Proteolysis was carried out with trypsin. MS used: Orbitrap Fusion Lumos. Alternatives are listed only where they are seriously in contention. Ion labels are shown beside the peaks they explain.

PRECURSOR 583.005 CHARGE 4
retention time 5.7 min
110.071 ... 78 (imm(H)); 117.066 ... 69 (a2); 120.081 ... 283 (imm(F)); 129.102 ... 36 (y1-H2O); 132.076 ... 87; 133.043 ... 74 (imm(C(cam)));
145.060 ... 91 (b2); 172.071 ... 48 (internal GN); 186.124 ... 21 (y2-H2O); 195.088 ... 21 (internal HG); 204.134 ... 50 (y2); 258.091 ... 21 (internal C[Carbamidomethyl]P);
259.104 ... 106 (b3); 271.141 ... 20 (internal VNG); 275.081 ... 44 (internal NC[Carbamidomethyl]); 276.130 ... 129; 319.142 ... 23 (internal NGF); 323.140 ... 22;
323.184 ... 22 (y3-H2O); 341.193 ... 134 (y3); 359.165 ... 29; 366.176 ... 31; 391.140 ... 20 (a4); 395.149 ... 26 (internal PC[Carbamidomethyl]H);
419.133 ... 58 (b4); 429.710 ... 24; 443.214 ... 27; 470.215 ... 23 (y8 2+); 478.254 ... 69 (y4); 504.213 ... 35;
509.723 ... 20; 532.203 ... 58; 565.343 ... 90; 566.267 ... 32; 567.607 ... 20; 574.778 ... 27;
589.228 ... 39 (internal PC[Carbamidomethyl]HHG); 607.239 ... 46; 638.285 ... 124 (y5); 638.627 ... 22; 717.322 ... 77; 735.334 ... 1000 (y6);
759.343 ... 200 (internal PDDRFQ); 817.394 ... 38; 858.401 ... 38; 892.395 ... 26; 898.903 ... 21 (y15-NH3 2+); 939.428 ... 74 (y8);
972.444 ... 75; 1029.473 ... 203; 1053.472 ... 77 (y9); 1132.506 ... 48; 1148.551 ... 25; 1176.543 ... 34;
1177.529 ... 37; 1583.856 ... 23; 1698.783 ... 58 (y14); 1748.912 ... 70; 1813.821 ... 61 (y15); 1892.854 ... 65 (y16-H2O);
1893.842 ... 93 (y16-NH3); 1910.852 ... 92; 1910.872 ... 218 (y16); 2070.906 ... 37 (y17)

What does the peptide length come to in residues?
Residues: 20.

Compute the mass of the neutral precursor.
First m/z − 1.00728, then × 4: 2327.991 Da.

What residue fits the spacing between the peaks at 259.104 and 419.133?
The step is 160.029; cysteine (C) with carbamidomethylation has residue mass 160.031 and matches it.

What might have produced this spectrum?
* SGNC[Carbamidomethyl]PDDRFQVNGFPC[Carbamidomethyl]HHGK (confidence 0.99)

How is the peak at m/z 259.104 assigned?
Ion: b3. m/z: 259.104. Corresponds to the first 3 residues (SGN), charge 1+.

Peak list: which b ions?
b2, b3 and b4.

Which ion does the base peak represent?
What appears at m/z 735.334 is y6, namely the last 6 residues (PCHHGK), charge 1+.